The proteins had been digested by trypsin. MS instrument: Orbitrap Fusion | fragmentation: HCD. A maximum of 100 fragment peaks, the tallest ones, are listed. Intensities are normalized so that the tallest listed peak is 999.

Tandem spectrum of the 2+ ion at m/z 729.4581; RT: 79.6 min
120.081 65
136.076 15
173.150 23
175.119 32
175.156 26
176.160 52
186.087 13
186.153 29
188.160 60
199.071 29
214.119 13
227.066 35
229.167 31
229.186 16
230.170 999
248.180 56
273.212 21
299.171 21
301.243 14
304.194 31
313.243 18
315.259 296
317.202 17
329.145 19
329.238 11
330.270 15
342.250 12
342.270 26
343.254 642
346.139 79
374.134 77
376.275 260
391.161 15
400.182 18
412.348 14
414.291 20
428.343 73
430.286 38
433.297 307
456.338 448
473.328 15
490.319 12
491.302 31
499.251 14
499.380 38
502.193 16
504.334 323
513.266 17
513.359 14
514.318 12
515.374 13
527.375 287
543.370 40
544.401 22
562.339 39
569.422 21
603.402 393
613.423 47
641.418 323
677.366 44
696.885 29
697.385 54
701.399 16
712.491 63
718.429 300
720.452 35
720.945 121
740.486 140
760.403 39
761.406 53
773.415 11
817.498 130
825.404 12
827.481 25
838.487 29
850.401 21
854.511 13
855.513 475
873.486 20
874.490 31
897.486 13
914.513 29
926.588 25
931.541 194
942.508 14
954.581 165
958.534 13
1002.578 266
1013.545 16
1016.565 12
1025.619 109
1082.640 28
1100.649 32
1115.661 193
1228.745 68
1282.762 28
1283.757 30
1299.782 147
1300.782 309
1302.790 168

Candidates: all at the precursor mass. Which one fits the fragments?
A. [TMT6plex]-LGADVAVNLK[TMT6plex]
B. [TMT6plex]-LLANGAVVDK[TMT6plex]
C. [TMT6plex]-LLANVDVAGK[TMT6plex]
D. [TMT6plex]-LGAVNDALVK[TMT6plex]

C.

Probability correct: 0.99
Ion assignments:
376.275 → y1
433.297 → y2
504.334 → y3
603.402 → y4
718.429 → y5
817.498 → y6
931.541 → y7
1002.578 → y8
1115.661 → y9
343.254 → b1
456.338 → b2
527.375 → b3
641.418 → b4
740.486 → b5
855.513 → b6
954.581 → b7
1025.619 → b8
1082.640 → b9
701.399 → y5-17
914.513 → y7-17
838.487 → b6-17
315.259 → a1
428.343 → a2
499.380 → a3
613.423 → a4
712.491 → a5
926.588 → a7
720.452 → precursor-18^2
720.945 → precursor-17^2
186.087 → int(AN)
214.119 → int(NV)
299.171 → int(LAN)
329.145 → int(NVD)
400.182 → int(ANVD)
230.170 → intact tag